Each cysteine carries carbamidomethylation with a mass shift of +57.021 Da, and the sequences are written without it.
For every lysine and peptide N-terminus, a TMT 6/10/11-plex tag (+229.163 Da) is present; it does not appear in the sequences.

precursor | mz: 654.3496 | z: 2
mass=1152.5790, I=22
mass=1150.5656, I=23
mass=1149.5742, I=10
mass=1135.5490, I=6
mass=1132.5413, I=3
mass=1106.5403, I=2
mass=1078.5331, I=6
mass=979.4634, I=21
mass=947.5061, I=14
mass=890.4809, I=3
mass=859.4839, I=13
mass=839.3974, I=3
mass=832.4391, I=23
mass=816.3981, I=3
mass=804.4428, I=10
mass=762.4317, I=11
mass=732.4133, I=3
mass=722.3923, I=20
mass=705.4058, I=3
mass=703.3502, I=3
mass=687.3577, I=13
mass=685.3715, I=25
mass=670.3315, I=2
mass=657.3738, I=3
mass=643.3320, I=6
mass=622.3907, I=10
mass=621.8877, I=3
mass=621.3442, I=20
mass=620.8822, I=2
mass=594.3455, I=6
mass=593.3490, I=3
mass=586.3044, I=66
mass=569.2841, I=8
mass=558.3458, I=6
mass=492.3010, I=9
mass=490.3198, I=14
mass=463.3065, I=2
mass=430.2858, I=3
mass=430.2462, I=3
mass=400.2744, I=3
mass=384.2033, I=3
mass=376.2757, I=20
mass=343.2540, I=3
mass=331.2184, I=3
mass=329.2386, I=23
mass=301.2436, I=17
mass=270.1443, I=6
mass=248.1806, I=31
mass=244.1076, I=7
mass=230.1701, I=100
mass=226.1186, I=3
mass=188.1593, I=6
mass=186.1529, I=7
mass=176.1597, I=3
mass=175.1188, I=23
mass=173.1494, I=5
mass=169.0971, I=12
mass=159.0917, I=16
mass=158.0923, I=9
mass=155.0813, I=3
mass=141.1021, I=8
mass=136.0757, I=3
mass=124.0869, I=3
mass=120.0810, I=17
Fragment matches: 175.1188 y1, 586.3044 y5, 687.3577 y6, 816.3981 y7, 979.4634 y8, 329.2386 b1, 492.3010 b2, 621.3442 b3, 722.3923 b4, 890.4809 b6, 947.5061 b7, 158.0923 y1-NH3, 569.2841 y5-NH3, 670.3315 y6-NH3, 301.2436 a1, 593.3490 a3, 226.1186 internal PAG, 270.1443 internal TPA, 136.0757 immonium Y, 159.0917 immonium W, 230.1701 whole tag
Potential peptides:
#1 VYETPAGWR | 99%
Mods: only the fixed ones | Calculated monoisotopic mass: 1306.6873 Da | From protein: Phosphoglucomutase-like protein 5 (PGM5, Q15124) | Precursor neutral mass: 1306.685 Da | Specificity: one end was not made by the enzyme | Order taken from the database: P5-A6

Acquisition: The specimen is from Homo sapiens. The sample: material: lung tissue; clinical group: never-smoker lung adenocarcinoma without EGFR or ALK alteration; extract: tryptic peptides, high-pH reversed-phase fraction, global proteome; fraction: 17. The sample was digested using trypsin. MS2 spectra: HCD, acquired on Q Exactive.